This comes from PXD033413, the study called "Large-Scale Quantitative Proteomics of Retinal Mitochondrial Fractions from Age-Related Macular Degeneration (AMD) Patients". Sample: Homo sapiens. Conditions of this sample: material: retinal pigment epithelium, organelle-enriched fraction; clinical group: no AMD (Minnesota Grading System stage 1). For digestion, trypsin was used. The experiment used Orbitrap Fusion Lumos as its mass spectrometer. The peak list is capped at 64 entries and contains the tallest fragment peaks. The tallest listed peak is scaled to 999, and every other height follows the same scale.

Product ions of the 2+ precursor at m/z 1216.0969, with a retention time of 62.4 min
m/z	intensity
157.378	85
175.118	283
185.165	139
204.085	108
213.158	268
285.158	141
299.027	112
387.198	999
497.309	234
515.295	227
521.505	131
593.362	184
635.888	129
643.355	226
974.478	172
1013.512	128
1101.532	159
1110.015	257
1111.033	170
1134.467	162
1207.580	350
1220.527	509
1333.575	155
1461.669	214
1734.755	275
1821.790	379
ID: LVLGNLSGTDQLSC(+57.02)NSEQKPDR, high, 90%
Formula: C99H167N31O38S
Calculated mass: 2430.1809 Da
Mass error: -0.7 ppm
Explained intensity: 73%
Source protein: Tyrosine-protein phosphatase non-receptor type 13 (PTPN13, Q12923)
Position in protein: 175-196
Organism: Homo sapiens
Measured neutral mass: 2430.179 Da
Stretches of unproven order: L1-V2, L3-N5, G8-D10, Q11-L12, S13-E17, P20-D21
Matched peaks: y3 = 387.20 | y10 = 1220.53 | y16 = 1821.79 | precursor-NH3(2+) = 1207.58 | y1 = 175.12 | y15 = 1734.76 | b2 = 213.16 | y20(2+) = 1110.02 | b5 = 497.31 | y4 = 515.30 | y5 = 643.36 | y12 = 1461.67 | b6-NH3 = 593.36 | a2 = 185.17